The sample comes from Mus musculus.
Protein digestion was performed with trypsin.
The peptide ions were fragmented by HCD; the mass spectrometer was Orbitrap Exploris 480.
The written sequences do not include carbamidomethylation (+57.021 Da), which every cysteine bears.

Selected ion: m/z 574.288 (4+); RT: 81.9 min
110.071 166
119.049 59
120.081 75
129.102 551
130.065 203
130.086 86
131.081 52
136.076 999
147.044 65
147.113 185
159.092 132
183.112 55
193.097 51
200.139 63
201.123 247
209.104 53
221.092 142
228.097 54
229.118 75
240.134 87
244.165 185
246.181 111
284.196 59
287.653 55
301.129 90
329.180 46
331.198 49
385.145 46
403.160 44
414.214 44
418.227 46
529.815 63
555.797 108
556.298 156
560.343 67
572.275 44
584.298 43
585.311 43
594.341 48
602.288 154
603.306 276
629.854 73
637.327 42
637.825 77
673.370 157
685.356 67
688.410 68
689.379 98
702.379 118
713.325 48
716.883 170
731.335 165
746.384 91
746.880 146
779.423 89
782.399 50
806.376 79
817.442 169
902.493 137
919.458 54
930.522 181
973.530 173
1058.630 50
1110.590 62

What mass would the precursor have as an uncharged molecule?
Neutral mass: 2293.123 Da; formula: (m/z − 1.00728) × 4.

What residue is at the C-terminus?
That is lysine (K).

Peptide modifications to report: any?
No, none to report.

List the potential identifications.
* AKESWEMSSAEKLEQSNIVK, probability 0.99

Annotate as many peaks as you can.
129.102: y(1)-H2O+; 147.113: y(1)+; 930.522: y(8)+; 716.883: y(13)++; 817.442: y(7)+; 731.335: b(6)+; 673.370: y(12)++; 602.288: b(5)+; 159.092: imm. W; 246.181: y(2)+; 130.086: y(1)-NH3+; 629.854: y(11)++; 688.410: y(6)+; 560.343: y(5)+; 529.815: y(9)++; 200.139: b(2)+; 183.112: b(2)-NH3+; 1058.630: y(9)+; 782.399: y(14)++; 594.341: y(10)++; 713.325: b(6)-H2O+; 329.180: b(3)+; 403.160: internal-ESW
Probable co-eluting peptide: YGLIYHASLVGQSSPK [z=3] - 221.092: b(2)+; 244.165: y(2)+; 331.198: y(3)+; 418.227: y(4)+; 603.306: y(6)+; 702.379: y(7)+; 902.493: y(9)+; 973.530: y(10)+; 1110.590: y(11)+